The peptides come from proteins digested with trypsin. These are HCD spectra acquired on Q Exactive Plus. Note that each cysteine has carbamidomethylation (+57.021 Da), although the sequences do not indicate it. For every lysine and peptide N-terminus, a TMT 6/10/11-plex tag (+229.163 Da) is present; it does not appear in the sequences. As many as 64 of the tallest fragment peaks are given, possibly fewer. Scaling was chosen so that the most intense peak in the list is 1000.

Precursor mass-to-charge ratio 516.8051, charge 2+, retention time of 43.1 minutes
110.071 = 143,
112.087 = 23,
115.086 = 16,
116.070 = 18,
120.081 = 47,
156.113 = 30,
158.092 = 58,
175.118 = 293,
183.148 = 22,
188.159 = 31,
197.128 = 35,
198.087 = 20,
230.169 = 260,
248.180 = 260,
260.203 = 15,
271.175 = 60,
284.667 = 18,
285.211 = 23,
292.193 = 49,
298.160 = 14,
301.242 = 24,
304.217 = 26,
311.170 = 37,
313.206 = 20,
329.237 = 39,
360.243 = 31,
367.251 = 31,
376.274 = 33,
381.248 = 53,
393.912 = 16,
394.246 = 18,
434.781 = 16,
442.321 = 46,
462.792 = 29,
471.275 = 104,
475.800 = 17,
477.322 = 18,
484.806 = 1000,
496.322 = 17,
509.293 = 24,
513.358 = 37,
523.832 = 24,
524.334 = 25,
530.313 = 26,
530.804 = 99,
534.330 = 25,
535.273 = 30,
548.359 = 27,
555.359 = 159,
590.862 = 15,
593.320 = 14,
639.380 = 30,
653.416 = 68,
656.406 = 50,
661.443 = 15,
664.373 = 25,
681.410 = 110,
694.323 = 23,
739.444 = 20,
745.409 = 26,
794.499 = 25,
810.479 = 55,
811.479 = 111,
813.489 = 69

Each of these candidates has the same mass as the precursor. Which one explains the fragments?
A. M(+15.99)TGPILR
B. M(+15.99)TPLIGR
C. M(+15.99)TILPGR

A fits best. Matched b and y ions stand at 5 for A, 3 for B and 3 for C.

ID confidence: 99%
Assignments:
- imm(R-NH3), 112.087
- y1-NH3, 158.092
- y1, 175.118
- tag ion, 230.169
- y2-NH3, 271.175
- b3-CH4SO, 471.275
- precursor-CH4SO++, 484.806
- b3, 535.273
- y5, 555.359
- y6-NH3, 639.380
- y6, 656.406
- b5-CH4SO, 681.410
- b5, 745.409
- b6-CH4SO, 794.499